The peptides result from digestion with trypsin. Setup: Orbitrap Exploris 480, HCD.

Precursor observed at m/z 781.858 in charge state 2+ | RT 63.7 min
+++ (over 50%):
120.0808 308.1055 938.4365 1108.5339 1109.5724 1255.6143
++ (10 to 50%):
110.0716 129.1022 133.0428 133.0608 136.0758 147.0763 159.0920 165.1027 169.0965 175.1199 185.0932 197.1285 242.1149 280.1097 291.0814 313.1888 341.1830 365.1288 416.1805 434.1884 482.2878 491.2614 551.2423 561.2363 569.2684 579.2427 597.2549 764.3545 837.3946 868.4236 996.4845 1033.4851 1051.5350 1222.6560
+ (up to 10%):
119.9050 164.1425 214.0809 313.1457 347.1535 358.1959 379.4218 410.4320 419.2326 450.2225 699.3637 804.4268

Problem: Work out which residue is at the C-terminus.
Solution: Arginine, R.

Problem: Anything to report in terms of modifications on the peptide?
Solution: Yes. Modification entry: carbamidomethylation on C2 and carbamidomethylation on C9.

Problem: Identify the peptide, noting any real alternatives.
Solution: FC(+57.02)FGITSVC(+57.02)QSTR
Confidence: firm, 99%

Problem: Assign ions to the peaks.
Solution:
ion	m/z
F immonium	120.0808
C(cam) immonium	133.0428
y1	175.1199
a2	280.1097
b2	308.1055
internal-C(+57.02)FG	365.1288
internal-FGIT	419.2326
y4	491.2614
y7	837.3946
y8	938.4365
y9	1051.5350
y10	1108.5339
y11	1255.6143